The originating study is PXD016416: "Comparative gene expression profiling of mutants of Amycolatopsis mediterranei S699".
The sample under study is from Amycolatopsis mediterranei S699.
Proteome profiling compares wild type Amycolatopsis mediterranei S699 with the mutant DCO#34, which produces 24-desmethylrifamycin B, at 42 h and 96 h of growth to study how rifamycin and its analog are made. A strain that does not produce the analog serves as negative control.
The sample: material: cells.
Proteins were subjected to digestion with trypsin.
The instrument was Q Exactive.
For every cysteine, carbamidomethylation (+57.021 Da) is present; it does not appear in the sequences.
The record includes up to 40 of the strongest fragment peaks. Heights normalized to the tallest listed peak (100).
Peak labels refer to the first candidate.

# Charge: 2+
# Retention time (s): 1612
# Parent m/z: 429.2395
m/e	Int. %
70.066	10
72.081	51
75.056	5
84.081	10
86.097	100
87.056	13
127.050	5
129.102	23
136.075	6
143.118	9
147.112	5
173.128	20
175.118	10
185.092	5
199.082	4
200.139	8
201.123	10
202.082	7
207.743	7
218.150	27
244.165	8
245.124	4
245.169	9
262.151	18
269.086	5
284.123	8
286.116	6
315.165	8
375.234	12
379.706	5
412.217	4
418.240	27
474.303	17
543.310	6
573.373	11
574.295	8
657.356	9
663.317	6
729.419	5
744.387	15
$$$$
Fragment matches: y1 (147.112) | y2 (218.150) | y5 (543.310) | y6 (657.356) | y7 (744.387) | b2 (201.123) | b3 (315.165) | y1-H2O (129.102) | y2-H2O (200.139) | y4-H2O (412.217) | a2 (173.128) | SN internal (202.082) | PDA internal (284.123) | imm(P) (70.066) | imm(K-NH3) (84.081) | imm(L/I) (86.097) | imm(N) (87.056)
Best hit: LSNIPDAK
Confidence: 0.99
Other possibilities: nothing close
Explained intensity: 54%; Bond coverage: 5 of 7; Taxon: Amycolatopsis mediterranei; Precursor neutral mass: 856.464 Da